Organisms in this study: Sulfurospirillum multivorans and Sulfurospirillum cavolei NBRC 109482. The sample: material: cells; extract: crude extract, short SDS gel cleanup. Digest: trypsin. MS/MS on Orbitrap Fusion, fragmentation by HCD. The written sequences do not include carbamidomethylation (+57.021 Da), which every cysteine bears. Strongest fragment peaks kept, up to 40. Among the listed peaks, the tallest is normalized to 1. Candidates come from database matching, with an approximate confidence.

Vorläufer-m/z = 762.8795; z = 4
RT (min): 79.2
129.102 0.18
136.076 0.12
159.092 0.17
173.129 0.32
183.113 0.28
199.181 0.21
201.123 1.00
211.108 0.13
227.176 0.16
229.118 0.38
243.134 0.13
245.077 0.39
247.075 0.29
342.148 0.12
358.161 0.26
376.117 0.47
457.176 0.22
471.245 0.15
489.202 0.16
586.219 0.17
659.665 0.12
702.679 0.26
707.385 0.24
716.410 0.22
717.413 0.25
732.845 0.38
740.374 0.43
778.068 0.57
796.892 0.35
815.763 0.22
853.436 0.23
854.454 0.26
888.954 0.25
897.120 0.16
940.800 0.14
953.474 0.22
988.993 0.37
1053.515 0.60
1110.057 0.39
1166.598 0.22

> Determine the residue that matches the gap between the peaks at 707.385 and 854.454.
Peak-to-peak difference 147.069; matches phenylalanine (F), residue mass 147.068.

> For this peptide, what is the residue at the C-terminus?
Arginine (R)

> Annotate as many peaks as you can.
int IL-CO at 199.181; a2 at 201.123; b2-H2O at 211.108; int IL at 227.176; b2 at 229.118; int EI at 243.134; int DE at 245.077; int MD at 247.075; b3-H2O at 342.148; int DEI at 358.161; int MDE at 376.117; b4-H2O at 457.176; int DEIL at 471.245; int MDEI at 489.202; b5-H2O at 586.219; y18 3+ at 659.665; y19 3+ at 702.679; y6 at 707.385; y13 2+ at 732.845; y20 3+ at 740.374; y21 3+ at 778.068; y14 2+ at 796.892; y22 3+ at 815.763; y15 2+ at 853.436; y7 at 854.454; y16 2+ at 888.954; y24 3+ at 897.120; y25 3+ at 940.800; y17 2+ at 953.474; y18 2+ at 988.993; y19 2+ at 1053.515; y20 2+ at 1110.057; y21 2+ at 1166.598

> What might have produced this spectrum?
EVMDEILIEAEAIKGAGCQHFATFVNR
Chance of being right: 99%